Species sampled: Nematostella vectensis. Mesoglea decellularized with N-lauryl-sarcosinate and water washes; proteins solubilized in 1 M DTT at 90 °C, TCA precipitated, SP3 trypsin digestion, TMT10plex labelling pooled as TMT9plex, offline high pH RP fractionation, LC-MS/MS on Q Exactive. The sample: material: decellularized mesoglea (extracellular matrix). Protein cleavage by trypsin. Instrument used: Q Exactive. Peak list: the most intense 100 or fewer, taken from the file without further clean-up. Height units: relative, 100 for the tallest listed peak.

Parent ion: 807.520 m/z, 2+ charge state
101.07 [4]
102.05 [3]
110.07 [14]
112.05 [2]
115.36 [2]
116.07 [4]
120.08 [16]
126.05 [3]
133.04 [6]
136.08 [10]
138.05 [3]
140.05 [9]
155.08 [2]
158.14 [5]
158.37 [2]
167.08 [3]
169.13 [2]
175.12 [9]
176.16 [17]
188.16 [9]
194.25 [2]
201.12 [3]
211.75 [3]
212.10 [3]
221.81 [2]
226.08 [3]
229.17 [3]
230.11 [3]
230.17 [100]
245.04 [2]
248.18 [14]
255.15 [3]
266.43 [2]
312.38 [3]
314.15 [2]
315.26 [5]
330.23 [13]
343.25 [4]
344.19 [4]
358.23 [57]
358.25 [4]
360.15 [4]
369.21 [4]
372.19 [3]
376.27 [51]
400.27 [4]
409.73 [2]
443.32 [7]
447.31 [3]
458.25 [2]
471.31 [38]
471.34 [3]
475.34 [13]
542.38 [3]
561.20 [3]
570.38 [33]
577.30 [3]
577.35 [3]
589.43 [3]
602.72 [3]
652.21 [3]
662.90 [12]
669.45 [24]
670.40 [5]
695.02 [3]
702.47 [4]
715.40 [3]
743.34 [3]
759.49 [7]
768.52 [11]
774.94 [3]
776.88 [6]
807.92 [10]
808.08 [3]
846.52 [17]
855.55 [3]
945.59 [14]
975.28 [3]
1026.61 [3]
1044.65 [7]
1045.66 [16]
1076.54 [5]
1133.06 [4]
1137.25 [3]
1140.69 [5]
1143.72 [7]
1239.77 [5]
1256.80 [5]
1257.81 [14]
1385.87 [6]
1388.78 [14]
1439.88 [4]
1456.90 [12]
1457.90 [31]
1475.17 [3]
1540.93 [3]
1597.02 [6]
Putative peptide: (tmt)-QIVVVSGNLVK(tmt)
P(correct): 99%
Modified residues: a TMT 6/10/11-plex tag on the N-terminus and a TMT 6/10/11-plex tag on K11
Cleavages seen: 10 of 10
Organism: Nematostella vectensis
Matched peaks: intact tag = 230.17; b1 = 358.23; y1 = 376.27; b2 = 471.31; b3 = 570.38; b4 = 669.45; y6 = 846.52; y7 = 945.59; a1 = 330.23; y2 = 475.34; b5 = 768.52; y9 = 1143.72; y8 = 1044.65; a2 = 443.32; y5 = 759.49; y10 = 1256.80; y10-NH3 = 1239.77; Q immonium = 101.07; y4 = 702.47; a3 = 542.38; b8 = 1026.61; b6 = 855.55; SGNL internal = 372.19